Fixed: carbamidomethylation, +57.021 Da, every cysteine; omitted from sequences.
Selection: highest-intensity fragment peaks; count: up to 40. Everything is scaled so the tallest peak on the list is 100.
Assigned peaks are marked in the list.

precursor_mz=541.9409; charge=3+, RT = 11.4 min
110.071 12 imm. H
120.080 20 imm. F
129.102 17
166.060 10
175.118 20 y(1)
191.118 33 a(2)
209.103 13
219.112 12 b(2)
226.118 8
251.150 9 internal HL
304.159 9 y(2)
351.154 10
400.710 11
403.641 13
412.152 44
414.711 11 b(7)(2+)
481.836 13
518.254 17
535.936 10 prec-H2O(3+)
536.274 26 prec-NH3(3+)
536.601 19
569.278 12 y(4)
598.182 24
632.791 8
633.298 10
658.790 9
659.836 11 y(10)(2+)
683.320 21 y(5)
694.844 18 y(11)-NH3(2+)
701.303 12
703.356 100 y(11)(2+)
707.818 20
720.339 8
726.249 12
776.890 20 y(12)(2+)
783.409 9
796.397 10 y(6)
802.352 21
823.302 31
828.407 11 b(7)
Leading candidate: AFSQRTHLNQHER [near certain]
Mods: none | Chemical formula: C68H106N26O21 | Calculated mass: 1622.8026 Da | Precursor error: -1.1 ppm | Share of listed intensity explained: 52% | Backbone bonds with an ion: 8 of 12 | Measured neutral mass: 1622.801 Da

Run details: Fragment ions were generated by HCD. These are synthetic peptides, not a digest.